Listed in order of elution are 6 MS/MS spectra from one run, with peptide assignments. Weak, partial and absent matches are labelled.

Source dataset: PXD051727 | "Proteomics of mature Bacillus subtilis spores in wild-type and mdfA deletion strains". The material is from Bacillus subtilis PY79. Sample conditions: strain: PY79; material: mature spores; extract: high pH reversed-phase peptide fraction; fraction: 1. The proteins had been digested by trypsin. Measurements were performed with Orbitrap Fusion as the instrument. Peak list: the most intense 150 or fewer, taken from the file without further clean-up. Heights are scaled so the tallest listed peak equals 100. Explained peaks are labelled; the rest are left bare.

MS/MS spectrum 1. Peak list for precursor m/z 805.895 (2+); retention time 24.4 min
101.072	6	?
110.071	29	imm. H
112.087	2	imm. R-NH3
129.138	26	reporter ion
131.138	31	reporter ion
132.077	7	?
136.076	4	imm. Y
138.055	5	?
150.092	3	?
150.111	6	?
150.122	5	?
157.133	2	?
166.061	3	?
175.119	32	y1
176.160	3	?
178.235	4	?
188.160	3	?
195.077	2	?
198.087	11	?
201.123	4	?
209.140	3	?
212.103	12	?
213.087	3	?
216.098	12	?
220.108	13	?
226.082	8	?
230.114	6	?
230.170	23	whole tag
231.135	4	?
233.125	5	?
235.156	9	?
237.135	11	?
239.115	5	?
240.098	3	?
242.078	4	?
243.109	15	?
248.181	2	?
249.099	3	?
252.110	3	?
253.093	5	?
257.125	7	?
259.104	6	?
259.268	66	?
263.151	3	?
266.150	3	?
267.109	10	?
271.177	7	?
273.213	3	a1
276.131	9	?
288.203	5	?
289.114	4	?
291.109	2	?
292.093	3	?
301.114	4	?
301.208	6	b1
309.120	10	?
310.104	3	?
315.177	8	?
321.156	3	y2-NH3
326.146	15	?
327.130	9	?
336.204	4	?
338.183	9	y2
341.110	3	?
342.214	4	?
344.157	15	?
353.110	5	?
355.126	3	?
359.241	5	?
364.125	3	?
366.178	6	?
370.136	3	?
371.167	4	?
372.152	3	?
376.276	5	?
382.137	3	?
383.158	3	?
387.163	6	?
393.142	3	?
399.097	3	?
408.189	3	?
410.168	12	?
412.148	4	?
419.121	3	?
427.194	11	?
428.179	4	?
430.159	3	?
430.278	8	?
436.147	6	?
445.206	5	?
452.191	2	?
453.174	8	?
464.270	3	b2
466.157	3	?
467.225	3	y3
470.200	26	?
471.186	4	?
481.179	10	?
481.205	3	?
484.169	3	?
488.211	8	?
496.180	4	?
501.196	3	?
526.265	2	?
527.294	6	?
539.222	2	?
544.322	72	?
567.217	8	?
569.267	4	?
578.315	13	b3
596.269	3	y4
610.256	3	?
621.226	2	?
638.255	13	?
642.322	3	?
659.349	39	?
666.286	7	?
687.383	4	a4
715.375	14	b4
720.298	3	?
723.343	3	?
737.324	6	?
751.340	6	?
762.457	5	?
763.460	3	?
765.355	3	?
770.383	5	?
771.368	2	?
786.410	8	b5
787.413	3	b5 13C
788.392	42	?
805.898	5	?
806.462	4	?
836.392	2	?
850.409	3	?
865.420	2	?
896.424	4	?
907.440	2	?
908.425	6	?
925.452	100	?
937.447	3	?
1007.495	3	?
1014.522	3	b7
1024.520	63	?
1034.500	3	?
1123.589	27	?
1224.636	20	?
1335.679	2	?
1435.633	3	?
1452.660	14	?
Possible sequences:
1) [+229.1629]-AYNHAVEEEYR with an M+1 precursor | 0.80
Neutral mass: 1609.775 Da (M+1 peak)

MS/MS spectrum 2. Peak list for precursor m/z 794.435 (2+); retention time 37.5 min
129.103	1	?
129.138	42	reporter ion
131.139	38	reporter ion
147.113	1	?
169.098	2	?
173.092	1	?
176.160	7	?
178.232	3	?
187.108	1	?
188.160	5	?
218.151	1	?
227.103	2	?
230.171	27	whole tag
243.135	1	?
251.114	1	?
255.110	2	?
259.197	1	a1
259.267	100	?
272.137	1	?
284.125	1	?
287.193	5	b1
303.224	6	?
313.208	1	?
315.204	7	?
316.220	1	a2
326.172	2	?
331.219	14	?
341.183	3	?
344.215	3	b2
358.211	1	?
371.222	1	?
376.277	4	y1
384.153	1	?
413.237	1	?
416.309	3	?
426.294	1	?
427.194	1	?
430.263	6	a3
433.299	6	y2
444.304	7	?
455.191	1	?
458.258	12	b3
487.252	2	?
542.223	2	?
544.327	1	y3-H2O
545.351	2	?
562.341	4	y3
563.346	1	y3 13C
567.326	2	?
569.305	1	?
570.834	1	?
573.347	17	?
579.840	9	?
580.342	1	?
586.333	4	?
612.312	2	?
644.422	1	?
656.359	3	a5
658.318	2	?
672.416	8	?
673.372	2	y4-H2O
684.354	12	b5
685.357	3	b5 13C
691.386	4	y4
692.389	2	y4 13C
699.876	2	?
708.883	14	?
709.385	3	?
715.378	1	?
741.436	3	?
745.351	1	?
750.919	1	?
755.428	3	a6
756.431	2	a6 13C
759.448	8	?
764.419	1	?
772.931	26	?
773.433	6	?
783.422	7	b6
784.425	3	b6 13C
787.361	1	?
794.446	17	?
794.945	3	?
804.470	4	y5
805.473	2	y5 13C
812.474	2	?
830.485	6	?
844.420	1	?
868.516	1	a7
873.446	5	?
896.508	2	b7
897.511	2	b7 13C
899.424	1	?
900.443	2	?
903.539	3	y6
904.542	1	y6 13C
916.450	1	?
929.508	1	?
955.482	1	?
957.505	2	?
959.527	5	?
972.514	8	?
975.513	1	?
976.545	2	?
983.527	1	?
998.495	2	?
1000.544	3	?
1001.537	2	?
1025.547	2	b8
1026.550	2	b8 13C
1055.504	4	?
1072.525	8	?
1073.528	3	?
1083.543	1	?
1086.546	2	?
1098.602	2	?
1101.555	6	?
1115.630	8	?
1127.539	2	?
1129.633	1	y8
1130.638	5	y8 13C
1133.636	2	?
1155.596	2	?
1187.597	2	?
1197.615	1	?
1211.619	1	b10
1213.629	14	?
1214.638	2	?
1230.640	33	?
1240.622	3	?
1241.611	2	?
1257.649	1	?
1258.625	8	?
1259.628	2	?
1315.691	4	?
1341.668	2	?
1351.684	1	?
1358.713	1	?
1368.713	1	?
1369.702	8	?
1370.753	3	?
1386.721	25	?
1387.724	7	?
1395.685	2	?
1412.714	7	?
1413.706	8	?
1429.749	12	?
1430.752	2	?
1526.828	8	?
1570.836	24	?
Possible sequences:
1) [+229.1629]-GGNPEVIEEGK[+229.1629] with an M+1 precursor | 0.90
Intensity explained: 27% | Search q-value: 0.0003 | Protein match: Spore coat protein SA (cotSA, P46915) | Neutral mass: 1586.855 Da (M+1 peak) | Order not shown by the fragments: P4-E5

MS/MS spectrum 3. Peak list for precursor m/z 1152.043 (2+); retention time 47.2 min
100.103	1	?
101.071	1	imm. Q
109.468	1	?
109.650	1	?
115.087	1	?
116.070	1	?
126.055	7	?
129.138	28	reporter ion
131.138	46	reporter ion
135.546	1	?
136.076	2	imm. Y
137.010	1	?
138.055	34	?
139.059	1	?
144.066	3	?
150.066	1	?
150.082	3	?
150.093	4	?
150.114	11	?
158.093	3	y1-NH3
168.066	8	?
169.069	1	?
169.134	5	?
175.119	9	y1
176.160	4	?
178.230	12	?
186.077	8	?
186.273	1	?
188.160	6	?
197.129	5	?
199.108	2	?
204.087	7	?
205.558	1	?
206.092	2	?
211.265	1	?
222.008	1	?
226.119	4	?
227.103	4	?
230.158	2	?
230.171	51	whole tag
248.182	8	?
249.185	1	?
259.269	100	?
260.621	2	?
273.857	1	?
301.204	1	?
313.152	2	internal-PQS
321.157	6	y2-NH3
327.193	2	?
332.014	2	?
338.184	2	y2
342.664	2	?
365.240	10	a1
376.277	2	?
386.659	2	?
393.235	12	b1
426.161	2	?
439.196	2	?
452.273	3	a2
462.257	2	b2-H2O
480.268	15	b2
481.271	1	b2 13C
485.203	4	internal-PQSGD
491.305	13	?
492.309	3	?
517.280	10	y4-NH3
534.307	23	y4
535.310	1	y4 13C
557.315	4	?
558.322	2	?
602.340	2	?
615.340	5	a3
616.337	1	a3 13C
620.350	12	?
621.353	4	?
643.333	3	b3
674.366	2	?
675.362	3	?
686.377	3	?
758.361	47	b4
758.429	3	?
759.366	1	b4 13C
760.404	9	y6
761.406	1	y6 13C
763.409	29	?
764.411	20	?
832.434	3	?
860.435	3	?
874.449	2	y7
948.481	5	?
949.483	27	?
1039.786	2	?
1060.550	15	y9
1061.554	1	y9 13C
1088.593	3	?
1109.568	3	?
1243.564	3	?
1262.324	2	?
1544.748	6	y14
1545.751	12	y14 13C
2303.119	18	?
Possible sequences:
1) [+229.1629]-YSYDPQSGDVSNPEPVYR with an M+1 precursor | 0.98
Intensity explained: 43% | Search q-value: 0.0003 | Protein match: Putative sugar lactone lactonase YvrE (yvrE, O34940) | Neutral mass: 2302.071 Da (M+1 peak) | Order not shown by the fragments: P5-D9, V10-S11, P13-E14, P15-V16

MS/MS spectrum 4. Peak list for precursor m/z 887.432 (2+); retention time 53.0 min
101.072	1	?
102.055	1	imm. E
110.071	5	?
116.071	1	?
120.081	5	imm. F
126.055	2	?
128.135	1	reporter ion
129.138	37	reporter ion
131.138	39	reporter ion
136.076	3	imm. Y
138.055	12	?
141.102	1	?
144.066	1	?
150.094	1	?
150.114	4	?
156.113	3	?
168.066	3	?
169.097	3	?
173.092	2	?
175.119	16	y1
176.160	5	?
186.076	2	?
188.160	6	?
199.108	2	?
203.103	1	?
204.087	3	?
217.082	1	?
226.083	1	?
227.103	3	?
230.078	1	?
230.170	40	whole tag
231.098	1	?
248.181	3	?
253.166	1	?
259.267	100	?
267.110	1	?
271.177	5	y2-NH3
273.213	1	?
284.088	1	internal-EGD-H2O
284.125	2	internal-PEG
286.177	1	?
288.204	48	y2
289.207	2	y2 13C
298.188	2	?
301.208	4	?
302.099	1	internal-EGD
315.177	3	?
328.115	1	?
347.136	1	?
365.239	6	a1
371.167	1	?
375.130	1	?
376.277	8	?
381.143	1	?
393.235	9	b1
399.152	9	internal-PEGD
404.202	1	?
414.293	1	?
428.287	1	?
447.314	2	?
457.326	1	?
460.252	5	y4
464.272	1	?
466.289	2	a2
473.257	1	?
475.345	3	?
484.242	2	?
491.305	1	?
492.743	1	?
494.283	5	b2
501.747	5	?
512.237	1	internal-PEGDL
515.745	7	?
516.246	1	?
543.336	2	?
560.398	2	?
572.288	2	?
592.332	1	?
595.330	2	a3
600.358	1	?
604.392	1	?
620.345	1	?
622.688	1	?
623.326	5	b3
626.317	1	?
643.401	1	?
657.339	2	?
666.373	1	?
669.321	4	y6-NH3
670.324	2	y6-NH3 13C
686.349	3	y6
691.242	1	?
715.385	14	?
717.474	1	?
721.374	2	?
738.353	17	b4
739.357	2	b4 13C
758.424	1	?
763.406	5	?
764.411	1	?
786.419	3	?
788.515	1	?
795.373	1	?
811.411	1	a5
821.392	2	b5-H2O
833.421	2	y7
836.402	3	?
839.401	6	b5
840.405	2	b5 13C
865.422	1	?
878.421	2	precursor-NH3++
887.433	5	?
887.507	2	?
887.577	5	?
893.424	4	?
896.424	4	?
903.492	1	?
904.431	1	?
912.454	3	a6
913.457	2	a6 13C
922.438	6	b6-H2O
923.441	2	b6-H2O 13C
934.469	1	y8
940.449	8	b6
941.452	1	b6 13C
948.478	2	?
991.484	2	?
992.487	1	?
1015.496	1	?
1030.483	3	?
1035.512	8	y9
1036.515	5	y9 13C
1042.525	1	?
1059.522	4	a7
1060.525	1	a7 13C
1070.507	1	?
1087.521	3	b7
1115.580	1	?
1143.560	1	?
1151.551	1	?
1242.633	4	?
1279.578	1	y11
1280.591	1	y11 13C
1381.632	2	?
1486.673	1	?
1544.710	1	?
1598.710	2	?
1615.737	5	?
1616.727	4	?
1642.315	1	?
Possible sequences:
1) [+229.1629]-YTEDTTFPEGDLR with an M+1 precursor | 0.99
Intensity explained: 50% | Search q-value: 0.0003 | Protein match: Aldo-keto reductase IolS (iolS, P46336) | Neutral mass: 1772.849 Da (M+1 peak) | Order not shown by the fragments: P8-E9, G10-D11

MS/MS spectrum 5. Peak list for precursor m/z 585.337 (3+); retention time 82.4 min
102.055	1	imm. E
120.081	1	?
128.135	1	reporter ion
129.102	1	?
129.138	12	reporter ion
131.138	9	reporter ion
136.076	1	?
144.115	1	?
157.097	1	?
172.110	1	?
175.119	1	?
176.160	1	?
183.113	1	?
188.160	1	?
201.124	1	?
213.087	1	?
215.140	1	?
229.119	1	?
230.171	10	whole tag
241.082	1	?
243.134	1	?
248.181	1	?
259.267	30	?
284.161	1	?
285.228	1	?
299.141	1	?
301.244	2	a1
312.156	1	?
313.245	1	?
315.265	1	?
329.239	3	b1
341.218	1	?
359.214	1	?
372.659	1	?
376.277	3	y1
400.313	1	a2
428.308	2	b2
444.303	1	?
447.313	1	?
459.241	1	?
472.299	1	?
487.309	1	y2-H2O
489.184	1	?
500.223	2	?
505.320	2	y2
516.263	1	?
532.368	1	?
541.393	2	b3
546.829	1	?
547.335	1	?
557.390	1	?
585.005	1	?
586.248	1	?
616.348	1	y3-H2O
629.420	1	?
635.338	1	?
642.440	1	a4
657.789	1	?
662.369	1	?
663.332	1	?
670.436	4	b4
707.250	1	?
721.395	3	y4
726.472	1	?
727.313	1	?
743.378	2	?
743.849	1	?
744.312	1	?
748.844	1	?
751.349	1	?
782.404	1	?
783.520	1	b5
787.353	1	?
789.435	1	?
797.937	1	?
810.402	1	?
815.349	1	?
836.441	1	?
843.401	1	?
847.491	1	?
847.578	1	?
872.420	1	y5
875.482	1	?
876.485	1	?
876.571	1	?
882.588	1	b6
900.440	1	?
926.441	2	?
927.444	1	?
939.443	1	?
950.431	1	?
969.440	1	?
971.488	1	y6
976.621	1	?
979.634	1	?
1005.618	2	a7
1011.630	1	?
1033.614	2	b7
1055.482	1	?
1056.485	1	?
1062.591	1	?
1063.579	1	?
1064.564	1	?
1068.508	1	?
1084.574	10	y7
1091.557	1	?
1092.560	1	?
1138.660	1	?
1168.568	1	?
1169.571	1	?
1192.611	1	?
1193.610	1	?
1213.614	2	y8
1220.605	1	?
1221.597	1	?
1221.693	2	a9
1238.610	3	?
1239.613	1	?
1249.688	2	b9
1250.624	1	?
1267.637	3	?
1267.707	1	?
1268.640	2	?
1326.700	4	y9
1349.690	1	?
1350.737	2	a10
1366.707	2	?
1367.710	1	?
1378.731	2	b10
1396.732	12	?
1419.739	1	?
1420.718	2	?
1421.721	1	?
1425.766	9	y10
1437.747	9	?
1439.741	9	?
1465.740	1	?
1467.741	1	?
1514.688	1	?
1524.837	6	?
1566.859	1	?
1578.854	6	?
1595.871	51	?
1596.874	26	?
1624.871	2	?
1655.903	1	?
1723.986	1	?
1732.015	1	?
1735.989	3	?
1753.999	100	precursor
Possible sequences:
1) [+229.1629]-VVIELVESEEK[+229.1629] plus a sodium ion in place of a proton (+21.982 Da), site not determined | 0.90
Protein match: Co-chaperonin GroES (groES, P28599) | Neutral mass: 1752.989 Da

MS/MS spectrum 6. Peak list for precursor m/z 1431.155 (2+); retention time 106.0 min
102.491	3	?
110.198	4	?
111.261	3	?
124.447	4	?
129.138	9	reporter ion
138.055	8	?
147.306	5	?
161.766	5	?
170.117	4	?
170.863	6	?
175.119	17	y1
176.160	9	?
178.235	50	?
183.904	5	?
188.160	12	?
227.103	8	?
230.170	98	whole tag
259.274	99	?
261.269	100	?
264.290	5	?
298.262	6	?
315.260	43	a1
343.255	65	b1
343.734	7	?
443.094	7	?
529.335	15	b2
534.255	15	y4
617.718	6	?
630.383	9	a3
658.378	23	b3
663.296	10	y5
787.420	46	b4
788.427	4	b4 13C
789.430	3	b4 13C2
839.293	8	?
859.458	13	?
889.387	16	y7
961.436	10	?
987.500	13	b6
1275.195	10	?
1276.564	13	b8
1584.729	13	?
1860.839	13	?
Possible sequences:
1) [+229.1629]-IWEEAEC[+57.0215]EIAYFEAPEEETER with an M+2 precursor | 0.99
Intensity explained: 49% | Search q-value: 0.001 | Protein match: Surfactin synthase subunit 1 (srfAA, P27206) | Neutral mass: 2860.295 Da (M+2 peak) | Order not shown by the fragments: A5-E6, C7-E8, I9-A14, P15-E16, E18-E20